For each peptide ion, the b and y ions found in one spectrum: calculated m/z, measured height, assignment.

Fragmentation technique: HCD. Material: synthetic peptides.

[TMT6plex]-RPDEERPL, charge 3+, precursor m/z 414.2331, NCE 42
193.639; 27% (b1++),
229.155; 73% (y2+),
299.679; 100% (b3++),
364.200; 16% (b4++),
385.256; 17% (y3+),
386.271; 12% (b1+),
428.722; 23% (b5++),
514.298; 23% (y4+),
598.351; 7% (b3+),
643.341; 24% (y5+),
758.368; 17% (y6+),
855.421; 23% (y7+),
856.436; 16% (b5+)

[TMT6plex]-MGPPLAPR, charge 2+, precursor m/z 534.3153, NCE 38
175.119; 54% (y1+),
272.172; 41% (y2+),
325.703; 3% (y6++),
343.209; 14% (y3+),
361.211; 73% (b1+),
418.232; 100% (b2+),
456.293; 6% (y4+),
515.285; 31% (b3+),
553.346; 13% (y5+),
612.338; 3% (b4+),
650.398; 38% (y6+),
707.420; 85% (y7+),
725.422; 82% (b5+),
796.459; 86% (b6+)

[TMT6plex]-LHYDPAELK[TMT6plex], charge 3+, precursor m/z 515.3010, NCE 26
240.660; 3% (b2++),
245.184; 1% (y2++),
322.192; 3% (b3++),
343.254; 2% (b1+),
376.276; 28% (y1+),
379.705; 100% (b4++),
393.750; 67% (y5++),
428.232; 21% (b5++),
451.263; 4% (y6++),
463.750; 31% (b6++),
480.313; 11% (b2+),
489.360; 31% (y2+),
528.272; 39% (b7++),
584.814; 6% (b8++),
618.402; 30% (y3+),
643.377; 6% (b3+),
689.440; 10% (y4+),
758.403; 43% (b4+),
786.492; 24% (y5+),
901.519; 2% (y6+),
926.493; 1% (b6+),
1055.536; 1% (b7+)

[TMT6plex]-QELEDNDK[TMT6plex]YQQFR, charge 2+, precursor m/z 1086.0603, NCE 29
175.119; 21% (y1+),
322.187; 7% (y2+),
358.229; 20% (b1+),
450.246; 10% (y3+),
487.271; 35% (b2+),
549.817; 22% (y6++),
578.305; 7% (y4+),
600.355; 19% (b3+),
664.351; 57% (y8++),
721.865; 13% (y9++),
729.398; 24% (b4+),
741.368; 11% (y5+),
842.928; 21% (y11++),
844.425; 89% (b5+),
907.450; 8% (y12++),
925.470; 5% (b11++),
958.468; 8% (b6+),
999.004; 16% (b12++),
1073.495; 95% (b7+),
1098.626; 100% (y6+),
1327.696; 44% (y8+)